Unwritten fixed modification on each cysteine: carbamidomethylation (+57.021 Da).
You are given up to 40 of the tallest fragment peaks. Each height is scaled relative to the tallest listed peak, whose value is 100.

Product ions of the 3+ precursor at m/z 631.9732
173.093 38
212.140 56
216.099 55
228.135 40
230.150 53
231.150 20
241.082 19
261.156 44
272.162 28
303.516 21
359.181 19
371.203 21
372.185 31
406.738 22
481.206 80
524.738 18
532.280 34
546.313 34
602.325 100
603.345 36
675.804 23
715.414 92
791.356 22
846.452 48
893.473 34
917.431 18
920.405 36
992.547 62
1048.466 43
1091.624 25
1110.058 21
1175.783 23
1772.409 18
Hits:
1. MSTKEVDEQMLNVQNK (probable)
Mods: none; Intensity explained: 41%; Bonds covered: 6 of 15; Neutral mass: 1892.898 Da; Order taken from the database: M1-D7, N12-Q14, N15-K16
Explained peaks: 216.099 -> b4-NH3²⁺, 261.156 -> y2, 371.203 -> y3-H2O, 372.185 -> y3-NH3, 524.738 -> b9²⁺, 602.325 -> y5, 715.414 -> y6, 791.356 -> b7, 846.452 -> y7, 920.405 -> b8, 1048.466 -> b9

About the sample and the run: Sample conditions: organism: Plasmodium falciparum; strain: NF54; extract: streptavidin pull-down of biotinylated proteins; method: nanoLC-MS/MS Orbitrap Exploris 480 DDA positive mode. Digestion enzyme: trypsin. MS/MS fragmentation: HCD.